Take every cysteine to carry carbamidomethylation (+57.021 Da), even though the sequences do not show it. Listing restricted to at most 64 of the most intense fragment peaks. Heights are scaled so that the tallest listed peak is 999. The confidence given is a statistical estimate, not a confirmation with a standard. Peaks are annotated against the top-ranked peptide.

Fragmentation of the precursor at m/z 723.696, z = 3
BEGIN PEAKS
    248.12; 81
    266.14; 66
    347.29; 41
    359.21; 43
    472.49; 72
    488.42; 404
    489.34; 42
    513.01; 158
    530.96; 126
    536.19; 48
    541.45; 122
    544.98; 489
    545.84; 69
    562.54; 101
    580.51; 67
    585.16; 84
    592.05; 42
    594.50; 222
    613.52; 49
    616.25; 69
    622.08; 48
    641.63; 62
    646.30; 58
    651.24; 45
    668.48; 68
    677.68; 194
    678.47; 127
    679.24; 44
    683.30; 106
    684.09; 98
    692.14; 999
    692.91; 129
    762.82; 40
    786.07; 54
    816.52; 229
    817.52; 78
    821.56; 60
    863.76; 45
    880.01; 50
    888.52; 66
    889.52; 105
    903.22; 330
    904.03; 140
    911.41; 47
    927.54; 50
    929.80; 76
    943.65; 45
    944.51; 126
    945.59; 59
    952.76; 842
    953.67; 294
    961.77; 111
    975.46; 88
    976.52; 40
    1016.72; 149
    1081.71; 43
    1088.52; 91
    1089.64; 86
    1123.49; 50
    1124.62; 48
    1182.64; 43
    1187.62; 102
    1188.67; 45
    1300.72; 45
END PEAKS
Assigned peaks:
248.12  y2 +TK
646.30  y6
816.52  y8 +GL
944.51  y9 +Q
1081.71  y10 +H
541.45  y10^2+
1182.64  y11 +T
592.05  y11^2+
786.07  y14^2+ +CEV
821.56  y15^2+ +A
903.22  y16^2+ +Y
952.76  y17^2+ +V
1016.72  y18^2+ +K
266.14  b2 +HK
888.52  b7
1088.52  b9 +VT
544.98  b9^2+
613.52  b10^2+ +H
677.68  b11^2+ +Q
961.77  b17^2+
817.52  y8 13C
945.59  y9 13C
Possible sequences:
1) HKVYACEVTHQGLS(fo)SPVTK, 0.80
2) HKVYACEVTHQGLSS(fo)PVTK, 0.10
Localization is not certain.

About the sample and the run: Taxon: Homo sapiens. The digesting enzyme was trypsin. For these measurements the instrument was LTQ Orbitrap Velos and fragmentation was done by CID. Fragment m/z values are accurate only to about 0.5.